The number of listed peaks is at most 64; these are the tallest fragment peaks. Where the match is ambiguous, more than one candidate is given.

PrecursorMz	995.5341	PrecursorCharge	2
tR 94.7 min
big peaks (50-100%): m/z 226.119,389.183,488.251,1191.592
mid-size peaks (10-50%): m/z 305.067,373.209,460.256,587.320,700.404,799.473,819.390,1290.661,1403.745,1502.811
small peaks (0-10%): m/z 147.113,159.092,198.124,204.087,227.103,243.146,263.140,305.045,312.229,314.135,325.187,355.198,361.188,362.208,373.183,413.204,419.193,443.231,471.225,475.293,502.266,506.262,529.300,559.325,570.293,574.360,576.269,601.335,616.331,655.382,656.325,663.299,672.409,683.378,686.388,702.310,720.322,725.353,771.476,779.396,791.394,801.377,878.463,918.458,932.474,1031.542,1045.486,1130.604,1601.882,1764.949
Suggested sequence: PQYVVLVPSEVYSGVPEK
Confidence: almost certain, 99%
Molecular formula: C93H144N20O28
Cleavages seen: 12 of 17
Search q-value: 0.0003
Measured neutral mass: 1989.054 Da
Order not fixed by the main ion series: P1-Q2, P8-E10, G14-V15, P16-E17
Peak identities: 147.113 (y1), 373.209 (y3), 529.300 (y5), 616.331 (y6), 779.396 (y7), 878.463 (y8), 1191.592 (y11), 1290.661 (y12), 1403.745 (y13), 1502.811 (y14), 1601.882 (y15), 1764.949 (y16), 226.119 (b2), 389.183 (b3), 488.251 (b4), 587.320 (b5), 700.404 (b6), 799.473 (b7), 355.198 (y3-H2O), 471.225 (b4-NH3), 570.293 (b5-NH3), 683.378 (b6-NH3), 198.124 (a2), 361.188 (a3), 460.256 (a4), 559.325 (a5), 672.409 (a6), 771.476 (a7), 227.103 (internal-PE), 263.140 (internal-YV), 312.229 (internal-VVL), 314.135 (internal-PSE), 362.208 (internal-YVV), 413.204 (internal-VPSE), 475.293 (internal-YVVL), 576.269 (internal-PSEVY), 663.299 (internal-PSEVYS)

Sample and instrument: The biological source of the sample is Mus musculus. Digestion of the proteins employed trypsin. Instrument used: Q Exactive HF. Fragmentation used: HCD.